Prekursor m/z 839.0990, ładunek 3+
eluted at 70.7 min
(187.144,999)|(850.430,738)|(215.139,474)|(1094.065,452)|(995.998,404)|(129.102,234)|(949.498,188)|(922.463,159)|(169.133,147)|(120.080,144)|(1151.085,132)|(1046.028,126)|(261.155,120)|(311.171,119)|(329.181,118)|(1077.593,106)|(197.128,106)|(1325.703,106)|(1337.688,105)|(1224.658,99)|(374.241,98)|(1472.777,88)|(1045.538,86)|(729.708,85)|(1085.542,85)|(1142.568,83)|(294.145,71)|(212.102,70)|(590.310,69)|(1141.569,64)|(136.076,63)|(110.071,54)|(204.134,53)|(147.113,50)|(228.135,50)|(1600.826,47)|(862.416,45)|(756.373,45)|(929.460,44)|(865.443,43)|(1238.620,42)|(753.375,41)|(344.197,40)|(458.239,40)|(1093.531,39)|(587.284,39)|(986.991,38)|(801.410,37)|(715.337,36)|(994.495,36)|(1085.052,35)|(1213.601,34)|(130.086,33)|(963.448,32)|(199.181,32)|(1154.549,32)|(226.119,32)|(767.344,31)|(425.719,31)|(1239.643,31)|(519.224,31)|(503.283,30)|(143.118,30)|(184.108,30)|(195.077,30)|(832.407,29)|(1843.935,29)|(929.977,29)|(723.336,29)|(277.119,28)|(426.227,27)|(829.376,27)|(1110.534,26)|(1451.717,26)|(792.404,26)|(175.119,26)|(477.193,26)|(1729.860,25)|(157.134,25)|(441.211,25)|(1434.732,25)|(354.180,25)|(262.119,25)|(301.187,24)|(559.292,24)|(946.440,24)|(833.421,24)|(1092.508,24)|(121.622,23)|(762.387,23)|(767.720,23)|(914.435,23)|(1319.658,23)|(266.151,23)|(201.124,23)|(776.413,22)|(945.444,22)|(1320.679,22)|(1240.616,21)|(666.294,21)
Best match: TLNPVFNEQFTFKVPYSELGGK, 99%
Modified residues: none | Molecular formula: C118H175N27O34 | Theoretical neutral mass: 2514.2795 Da | Error: -1.7 ppm | Explained intensity: 78% | Backbone bonds with an ion: 20 of 21 | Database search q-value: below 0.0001
Marked peaks:
* 147.113 = y1
* 204.134 = y2
* 261.155 = y3
* 374.241 = y4
* 503.283 = y5
* 590.310 = y6
* 753.375 = y7
* 850.430 = y8
* 425.719 = y8²⁺
* 949.498 = y9
* 1077.593 = y10
* 1224.658 = y11
* 1325.703 = y12
* 1472.777 = y13
* 1600.826 = y14
* 1729.860 = y15
* 865.443 = y15²⁺
* 1843.935 = y16
* 922.463 = y16²⁺
* 995.998 = y17²⁺
* 1045.538 = y18²⁺
* 1094.065 = y19²⁺
* 729.708 = y19³⁺
* 1151.085 = y20²⁺
* 767.720 = y20³⁺
* 215.139 = b2
* 329.181 = b3
* 426.227 = b4
* 833.421 = b14²⁺
* 129.102 = y1-H2O
* 130.086 = y1-NH3
* 832.407 = y8-H2O
* 792.404 = y14-NH3²⁺
* 986.991 = y17-H2O²⁺
* 1085.052 = y19-H2O²⁺
* 1085.542 = y19-NH3²⁺
* 1142.568 = y20-NH3²⁺
* 197.128 = b2-H2O
* 311.171 = b3-H2O
* 187.144 = a2
* 301.187 = a3
* 184.108 = internal NP-CO
* 212.102 = internal NP
* 228.135 = internal LN
* 262.119 = internal FN
* 344.197 = internal PVF
* 458.239 = internal NPVF
* 587.284 = internal PVFNE
* 715.337 = internal PVFNEQ
* 120.080 = imm F
* 136.076 = imm Y

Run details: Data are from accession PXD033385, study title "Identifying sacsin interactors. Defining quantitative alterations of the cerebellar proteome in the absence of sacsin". The study's record names Homo sapiens and Mus musculus. Experimental condition: strain: C57BL/6; material: cerebellum; genotype: wild type; extract: whole tissue lysate (8 M urea); method: Orbitrap Exploris 480. For digestion, trypsin was used. Acquired with HCD fragmentation.